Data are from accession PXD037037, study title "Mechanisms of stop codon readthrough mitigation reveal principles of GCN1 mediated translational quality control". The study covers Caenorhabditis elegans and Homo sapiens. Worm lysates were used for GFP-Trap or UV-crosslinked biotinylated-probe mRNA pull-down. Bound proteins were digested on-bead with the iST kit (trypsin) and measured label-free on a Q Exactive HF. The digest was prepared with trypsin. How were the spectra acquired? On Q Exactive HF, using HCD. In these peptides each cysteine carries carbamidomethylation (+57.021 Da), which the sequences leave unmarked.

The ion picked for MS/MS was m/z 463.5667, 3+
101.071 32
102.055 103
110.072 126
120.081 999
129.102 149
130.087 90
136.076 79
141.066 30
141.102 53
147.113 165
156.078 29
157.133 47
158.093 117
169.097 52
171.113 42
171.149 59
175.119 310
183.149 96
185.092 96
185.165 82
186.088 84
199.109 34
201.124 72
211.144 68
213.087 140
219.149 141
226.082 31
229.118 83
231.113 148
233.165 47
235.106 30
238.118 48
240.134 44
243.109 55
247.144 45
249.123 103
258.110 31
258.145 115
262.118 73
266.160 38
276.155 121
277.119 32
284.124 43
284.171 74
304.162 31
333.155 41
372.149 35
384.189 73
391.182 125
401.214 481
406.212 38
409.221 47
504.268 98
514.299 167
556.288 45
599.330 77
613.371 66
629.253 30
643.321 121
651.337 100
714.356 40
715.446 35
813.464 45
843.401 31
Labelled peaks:
175.119 → y1
304.162 → y2
401.214 → y3
514.299 → y4
613.371 → y5
243.109 → b2
372.149 → b3
629.253 → b6
158.093 → y1-NH3
384.189 → y3-NH3
226.082 → b2-NH3
258.110 → int(EGA)
101.071 → immonium Q
102.055 → immonium E
120.081 → immonium F
Call: NQEGAEFVIPER (prob. 0.99)
Modified residues: none
Elemental formula: C60H93N17O21
Bonds covered: 8 of 11
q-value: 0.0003
Organism: Caenorhabditis elegans
Precursor neutral mass: 1387.678 Da
Order taken from the database: N1-Q2, G4-E6